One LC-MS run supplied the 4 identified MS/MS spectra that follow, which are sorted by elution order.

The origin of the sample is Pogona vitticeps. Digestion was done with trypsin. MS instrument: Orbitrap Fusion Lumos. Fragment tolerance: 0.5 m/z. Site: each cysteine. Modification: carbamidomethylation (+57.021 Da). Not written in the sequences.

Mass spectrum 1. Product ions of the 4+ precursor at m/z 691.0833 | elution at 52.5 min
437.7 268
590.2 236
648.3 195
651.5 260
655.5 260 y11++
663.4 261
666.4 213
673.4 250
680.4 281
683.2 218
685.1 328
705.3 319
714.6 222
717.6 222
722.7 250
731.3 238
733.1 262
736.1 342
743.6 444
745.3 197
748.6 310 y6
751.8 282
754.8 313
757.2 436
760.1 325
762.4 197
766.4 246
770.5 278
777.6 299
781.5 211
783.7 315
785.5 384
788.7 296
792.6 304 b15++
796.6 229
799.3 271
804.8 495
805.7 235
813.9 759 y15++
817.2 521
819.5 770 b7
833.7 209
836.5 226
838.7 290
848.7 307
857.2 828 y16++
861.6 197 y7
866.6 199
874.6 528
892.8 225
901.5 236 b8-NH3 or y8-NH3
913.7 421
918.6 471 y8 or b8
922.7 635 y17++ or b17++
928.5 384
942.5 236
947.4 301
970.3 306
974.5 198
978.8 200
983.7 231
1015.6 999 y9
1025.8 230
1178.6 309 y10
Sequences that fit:
* KDLYANNVMSGGTTMYPGIADRMQK (confidence 90%)
Theoretical neutral mass: 2760.3033 Da | Mass error: +0.3 ppm | Backbone bonds with an ion: 8 of 24 | Protein match: Actin, alpha skeletal muscle (ACTA1, A0A6J0T852) | Species: Pogona vitticeps | Measured neutral mass: 2760.304 Da

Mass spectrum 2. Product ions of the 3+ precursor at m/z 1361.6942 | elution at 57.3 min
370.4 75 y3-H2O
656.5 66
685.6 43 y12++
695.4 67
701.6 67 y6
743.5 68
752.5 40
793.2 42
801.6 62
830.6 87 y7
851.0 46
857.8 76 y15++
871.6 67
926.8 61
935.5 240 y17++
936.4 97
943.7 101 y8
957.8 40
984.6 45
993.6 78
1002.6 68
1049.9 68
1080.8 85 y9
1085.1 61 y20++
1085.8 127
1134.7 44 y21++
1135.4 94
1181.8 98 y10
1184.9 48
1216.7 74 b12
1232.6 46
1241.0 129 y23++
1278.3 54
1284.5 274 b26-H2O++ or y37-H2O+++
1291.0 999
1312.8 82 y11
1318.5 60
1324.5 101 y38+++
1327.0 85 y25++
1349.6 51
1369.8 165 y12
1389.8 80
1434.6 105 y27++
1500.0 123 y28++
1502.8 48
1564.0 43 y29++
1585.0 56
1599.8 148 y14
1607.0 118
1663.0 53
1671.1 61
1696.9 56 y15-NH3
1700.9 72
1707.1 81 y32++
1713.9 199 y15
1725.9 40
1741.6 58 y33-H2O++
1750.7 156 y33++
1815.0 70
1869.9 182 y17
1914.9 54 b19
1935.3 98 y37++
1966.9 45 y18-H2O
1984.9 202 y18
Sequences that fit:
* ITPGSKSAQSQMSQGDLVVAIDGVNTEGMTHLEAQNKIK (confidence 99%)
Theoretical neutral mass: 4082.0412 Da | Mass error: +4.8 ppm | Backbone bonds with an ion: 22 of 38 | Protein match: LIM domain-binding protein 3 isoform X1 (LDB3, A0A6J0ULN4) | Species: Pogona vitticeps | Measured neutral mass: 4082.061 Da

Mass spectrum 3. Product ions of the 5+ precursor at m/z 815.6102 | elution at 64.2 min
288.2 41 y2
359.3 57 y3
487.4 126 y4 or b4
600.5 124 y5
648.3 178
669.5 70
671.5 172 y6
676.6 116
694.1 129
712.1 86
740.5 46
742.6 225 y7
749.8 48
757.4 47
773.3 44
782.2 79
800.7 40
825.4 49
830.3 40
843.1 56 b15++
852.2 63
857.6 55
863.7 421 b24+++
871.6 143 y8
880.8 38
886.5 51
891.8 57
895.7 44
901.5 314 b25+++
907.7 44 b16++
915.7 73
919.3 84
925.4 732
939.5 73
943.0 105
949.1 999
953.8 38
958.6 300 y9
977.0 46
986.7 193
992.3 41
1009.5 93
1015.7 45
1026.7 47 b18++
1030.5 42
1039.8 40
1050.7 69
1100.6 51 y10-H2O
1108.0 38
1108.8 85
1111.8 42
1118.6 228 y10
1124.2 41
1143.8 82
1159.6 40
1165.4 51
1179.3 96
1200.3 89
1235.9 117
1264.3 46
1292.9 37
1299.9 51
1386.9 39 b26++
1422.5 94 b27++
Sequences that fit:
* NMKLADDVDLERVANETHGHVGADLAALCSEAALQAIR (confidence 99%)
Theoretical neutral mass: 4073.0059 Da | Mass error: +2.1 ppm | Backbone bonds with an ion: 15 of 37 | Protein match: vesicle-fusing ATPase (LOC110082643, A0ABM5FM00) | Species: Pogona vitticeps | Measured neutral mass: 4073.015 Da

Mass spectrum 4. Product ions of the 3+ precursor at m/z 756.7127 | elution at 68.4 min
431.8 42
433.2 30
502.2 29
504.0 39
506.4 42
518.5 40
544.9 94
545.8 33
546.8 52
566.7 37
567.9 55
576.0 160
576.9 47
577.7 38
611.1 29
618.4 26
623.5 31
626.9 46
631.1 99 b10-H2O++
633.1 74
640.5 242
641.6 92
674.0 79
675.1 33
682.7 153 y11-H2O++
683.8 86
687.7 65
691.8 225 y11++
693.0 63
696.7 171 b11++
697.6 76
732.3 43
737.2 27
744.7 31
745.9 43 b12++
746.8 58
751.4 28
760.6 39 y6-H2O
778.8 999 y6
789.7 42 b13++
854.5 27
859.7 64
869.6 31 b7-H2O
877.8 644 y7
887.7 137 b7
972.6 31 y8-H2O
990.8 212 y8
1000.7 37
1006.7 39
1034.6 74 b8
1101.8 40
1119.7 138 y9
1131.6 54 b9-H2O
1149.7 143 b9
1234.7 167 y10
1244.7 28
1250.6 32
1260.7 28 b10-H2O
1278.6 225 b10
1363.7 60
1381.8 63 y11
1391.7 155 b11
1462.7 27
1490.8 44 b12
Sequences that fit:
* SRKEEQEFDELVSFIQQR (confidence 90%)
Theoretical neutral mass: 2267.1182 Da | Mass error: -0.9 ppm | Backbone bonds with an ion: 7 of 17 | Protein match: Titin (TTN, A0ABM5EUM0) | Species: Pogona vitticeps | Measured neutral mass: 2267.116 Da